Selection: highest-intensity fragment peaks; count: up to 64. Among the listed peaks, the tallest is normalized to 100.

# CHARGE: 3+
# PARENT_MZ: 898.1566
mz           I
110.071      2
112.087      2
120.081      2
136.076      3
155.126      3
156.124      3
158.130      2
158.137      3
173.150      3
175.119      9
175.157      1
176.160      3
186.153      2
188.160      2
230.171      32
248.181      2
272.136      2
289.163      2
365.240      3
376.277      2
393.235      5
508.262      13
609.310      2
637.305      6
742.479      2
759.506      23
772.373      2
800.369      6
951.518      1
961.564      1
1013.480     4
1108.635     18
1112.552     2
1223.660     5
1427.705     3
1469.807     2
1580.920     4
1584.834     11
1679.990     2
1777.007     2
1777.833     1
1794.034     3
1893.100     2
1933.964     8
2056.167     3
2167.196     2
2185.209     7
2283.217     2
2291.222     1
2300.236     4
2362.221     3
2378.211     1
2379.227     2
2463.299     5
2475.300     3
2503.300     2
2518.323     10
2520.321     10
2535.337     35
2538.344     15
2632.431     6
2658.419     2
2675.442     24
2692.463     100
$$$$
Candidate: (+229.16)-YDEYVNVK(+229.16)DFSDK(+229.16)INR
Confidence in the match: 0.99
Chemical formula: C113[13C]12H193N26[15N]3O36
Protein match: Programmed cell death 6-interacting protein (PDCD6IP, Q8WUM4)
Species: Homo sapiens
Observed mass: 2691.448 Da
Order taken from the database: S11-D12
Peak identities:
112.087 → immonium R-NH3
120.081 → immonium F
136.076 → immonium Y
175.119 → y1
230.171 → cleaved tag
272.136 → y2-NH3
289.163 → y2
365.240 → a1
393.235 → b1
508.262 → b2
609.310 → a3
637.305 → b3
742.479 → y4-NH3
759.506 → y4
772.373 → a4
800.369 → b4
961.564 → y6
1013.480 → b6
1108.635 → y7
1112.552 → b7
1223.660 → y8
1469.807 → b8
1580.920 → y9
1584.834 → b9
1679.990 → y10
1777.007 → y11-NH3
1794.034 → y11
1893.100 → y12
1933.964 → b12
2056.167 → y13
2167.196 → y14-H2O
2185.209 → y14
2283.217 → y15-NH3
2291.222 → b13
2300.236 → y15
2692.463 → prec

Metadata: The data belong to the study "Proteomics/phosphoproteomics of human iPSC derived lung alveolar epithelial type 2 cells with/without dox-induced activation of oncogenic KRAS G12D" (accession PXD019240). Origin (species): Homo sapiens. The sample: strain: iPSC line with NKX2-1 GFP and SFTPC tdTomato reporters; material: iPSC-derived alveolar epithelial type 2 cells; genotype: doxycycline-inducible KRAS G12D in AAVS1; extract: whole proteome; tmt mix: doxycycline vs vehicle. Protease: trypsin. Source instrument: Q Exactive HF-X. Fragment m/z values are singly charged equivalents where a charge could be assigned, and as recorded otherwise.